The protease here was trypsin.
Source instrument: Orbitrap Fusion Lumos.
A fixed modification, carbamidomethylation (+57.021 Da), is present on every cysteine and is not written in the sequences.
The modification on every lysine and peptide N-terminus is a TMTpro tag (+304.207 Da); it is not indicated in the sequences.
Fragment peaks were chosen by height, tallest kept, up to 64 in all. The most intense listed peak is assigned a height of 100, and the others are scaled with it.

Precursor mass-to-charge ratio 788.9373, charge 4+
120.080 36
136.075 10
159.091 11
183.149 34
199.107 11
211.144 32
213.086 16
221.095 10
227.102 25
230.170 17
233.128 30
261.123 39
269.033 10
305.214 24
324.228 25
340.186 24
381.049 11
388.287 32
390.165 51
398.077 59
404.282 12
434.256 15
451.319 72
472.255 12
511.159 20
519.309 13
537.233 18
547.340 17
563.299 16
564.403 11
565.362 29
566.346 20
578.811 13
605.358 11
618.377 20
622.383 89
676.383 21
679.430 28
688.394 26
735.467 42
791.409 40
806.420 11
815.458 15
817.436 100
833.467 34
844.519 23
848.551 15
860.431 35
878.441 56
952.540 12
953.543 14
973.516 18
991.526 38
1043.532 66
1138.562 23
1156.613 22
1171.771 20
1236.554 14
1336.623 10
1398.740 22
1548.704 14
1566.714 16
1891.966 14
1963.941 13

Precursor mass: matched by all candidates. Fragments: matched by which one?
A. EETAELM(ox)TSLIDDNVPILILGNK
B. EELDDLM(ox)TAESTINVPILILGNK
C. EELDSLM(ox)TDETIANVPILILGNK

The answer is C, EELDSLM(ox)TDETIANVPILILGNK. How many b and y ions does each candidate match? 8 for A, 10 for B and 13 for C.

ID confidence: firm
Explained peaks:
- 622.383: y3+
- 451.319: y1+
- 878.441: b5+
- 735.467: y4+
- 791.409: b4+
- 991.526: b6+
- 860.431: b5-H2O+
- 565.362: y2+
- 324.228: PIL internal
- 305.214: whole tag
- 1138.562: b7+
- 676.383: b3+
- 1171.771: y8+
- 973.516: b6-H2O+
- 1566.714: b11-H2O+
- 563.299: b2+
- 848.551: y5+
- 434.256: b1+
- 1963.941: b15-H2O+
- 605.358: y3-NH3+
- 1336.623: b9-H2O+